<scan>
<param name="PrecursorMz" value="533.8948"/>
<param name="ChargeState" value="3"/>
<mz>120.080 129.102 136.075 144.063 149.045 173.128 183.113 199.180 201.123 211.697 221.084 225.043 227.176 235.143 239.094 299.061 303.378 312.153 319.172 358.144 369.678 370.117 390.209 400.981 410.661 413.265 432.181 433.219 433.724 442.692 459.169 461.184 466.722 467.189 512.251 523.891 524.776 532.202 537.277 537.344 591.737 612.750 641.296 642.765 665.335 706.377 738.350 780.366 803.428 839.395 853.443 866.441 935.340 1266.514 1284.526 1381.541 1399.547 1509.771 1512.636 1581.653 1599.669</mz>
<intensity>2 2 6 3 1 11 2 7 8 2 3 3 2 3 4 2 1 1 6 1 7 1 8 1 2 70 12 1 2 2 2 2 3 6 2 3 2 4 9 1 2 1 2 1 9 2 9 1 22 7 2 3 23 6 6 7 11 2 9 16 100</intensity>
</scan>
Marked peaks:
y3+: 319.172
y4+: 390.209
y5+: 537.277
y6+: 665.335
y7+: 780.366
y11+: 1284.526
y11++: 642.765
y12+: 1399.547
y12+++: 467.189
y13+: 1512.636
b2+: 201.123
b7++: 410.661
b8+: 935.340
b9++: 532.202
y11-H2O+: 1266.514
y12-H2O+: 1381.541
b2-H2O+: 183.113
b8-H2O++: 459.169
a2+: 173.128
p+: 1599.669
immonium F: 120.080
Suggested sequence: SLDSHIEDQFASGR plus a calcium ion in place of two protons (+37.947 Da), site not determined
Confidence in the match: 90%
Other possibilities: none close

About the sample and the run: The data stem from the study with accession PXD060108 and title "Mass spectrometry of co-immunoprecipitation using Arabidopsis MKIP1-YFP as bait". Sampled organism(s): Arabidopsis thaliana. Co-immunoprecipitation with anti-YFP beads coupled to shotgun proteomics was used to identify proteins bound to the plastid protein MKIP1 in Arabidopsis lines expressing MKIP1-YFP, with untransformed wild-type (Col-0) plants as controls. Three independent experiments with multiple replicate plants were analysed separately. Soluble leaf proteins immunoprecipitated with anti-YFP µMACS beads; TCA precipitation, microwave trypsin digestion, optional Phoenix cleanup; nanoAcquity C18 90-min gradient, Q Exactive DDA top12 HCD; MaxQuant. Sample conditions: strain: Col-0; extract: anti-YFP co-immunoprecipitate. Digest: trypsin. Acquisition instrument: Q Exactive. Multiply charged fragments may be listed at their singly charged m/z, since the data were charge-deconvoluted.